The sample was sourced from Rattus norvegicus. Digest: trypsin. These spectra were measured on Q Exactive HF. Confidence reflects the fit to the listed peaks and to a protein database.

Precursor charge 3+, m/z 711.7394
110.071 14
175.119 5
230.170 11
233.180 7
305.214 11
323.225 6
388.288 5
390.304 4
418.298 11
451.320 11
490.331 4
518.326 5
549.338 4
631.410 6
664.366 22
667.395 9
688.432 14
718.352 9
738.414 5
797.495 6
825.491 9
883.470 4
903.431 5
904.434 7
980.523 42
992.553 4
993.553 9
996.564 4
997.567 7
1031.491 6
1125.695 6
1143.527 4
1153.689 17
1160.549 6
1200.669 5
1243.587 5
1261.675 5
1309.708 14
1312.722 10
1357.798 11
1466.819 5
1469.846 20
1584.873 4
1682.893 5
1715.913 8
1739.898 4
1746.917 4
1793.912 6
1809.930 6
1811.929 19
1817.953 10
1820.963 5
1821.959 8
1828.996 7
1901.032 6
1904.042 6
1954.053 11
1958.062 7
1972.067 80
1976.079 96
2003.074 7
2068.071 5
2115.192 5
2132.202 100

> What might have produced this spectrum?
* (+304.21)-LMDGK(+304.21)PSESEK(+304.21) (confidence 0.99)

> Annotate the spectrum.
305.214 cleaved tag
390.304 a1
418.298 b1
451.320 y1
549.338 b2
664.366 b3
667.395 y3
883.470 y5
980.523 y6
1125.695 a5
1153.689 b5
1466.819 b8
1469.846 y8
1584.873 y9
1682.893 b10
1715.913 y10
Likely co-fragmented peptide: (+304.21)-NVLGHM(+15.99)QQGGAPSPFDR, 3+, precursor 711.03. Ions: y1 175.119, b2 518.326, b3 631.410, b4 688.432, y6 718.352, b5 825.491, y9 903.431, y10 1031.491